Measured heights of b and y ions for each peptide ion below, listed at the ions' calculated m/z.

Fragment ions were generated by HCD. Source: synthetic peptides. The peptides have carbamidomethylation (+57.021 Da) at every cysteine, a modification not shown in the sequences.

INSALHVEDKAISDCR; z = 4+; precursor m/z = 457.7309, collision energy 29
175.119 (1351) [y1]
228.134 (1892) [b2]
318.677 (270) [b6++]
325.650 (405) [y5++]
335.150 (8516) [y2]
386.203 (540) [b4]
425.216 (1081) [y7++]
443.879 (2433) [y11+++]
450.177 (946) [y3]
481.573 (2162) [y12+++]
482.729 (1621) [y8++]
505.252 (1081) [y13+++]
534.263 (8110) [y14+++]
537.209 (10000) [y4]
547.251 (811) [y9++]
572.277 (7568) [y15+++]
589.812 (540) [b11++]
596.785 (3242) [y10++]
650.293 (6216) [y5]
665.314 (6216) [y11++]
721.330 (4729) [y6]
721.856 (2162) [y12++]
757.375 (2837) [y13++]
800.891 (676) [y14++]
964.452 (540) [y8]
1093.494 (676) [y9]
1192.563 (540) [y10]

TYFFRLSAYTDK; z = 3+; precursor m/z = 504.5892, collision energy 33
147.113 (1600) [y1]
262.140 (1500) [y2]
265.118 (1100) [b2]
363.187 (1100) [y3]
477.256 (200) [y8++]
526.251 (300) [y4]
550.790 (1801) [y9++]
597.288 (200) [y5]
624.325 (10000) [y10++]
684.320 (200) [y6]
705.856 (1700) [y11++]
797.404 (200) [y7]
986.509 (400) [b8]

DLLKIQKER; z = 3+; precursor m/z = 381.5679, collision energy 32
175.119 (2000) [y1]
229.118 (1200) [b2]
280.661 (100) [y4++]
304.162 (1400) [y2]
337.203 (800) [y5++]
342.202 (200) [b3]
401.251 (6401) [y6++]
432.257 (2400) [y3]
457.793 (7100) [y7++]
514.335 (400) [y8++]
560.315 (5400) [y4]
583.381 (100) [b5]
673.399 (10000) [y5]
801.494 (1100) [y6]

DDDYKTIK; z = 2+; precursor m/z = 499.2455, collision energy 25
147.113 (5898) [y1]
231.061 (4700) [b2]
260.197 (1000) [y2]
326.705 (1200) [y5++]
346.088 (4199) [b3]
361.245 (2200) [y3]
384.219 (7100) [y6++]
441.732 (10000) [y7++]
489.340 (2300) [y4]
509.151 (900) [b4]
637.246 (300) [b5]
652.403 (4399) [y5]
738.294 (1700) [b6]
767.430 (5298) [y6]
851.378 (2400) [b7]
882.457 (300) [y7]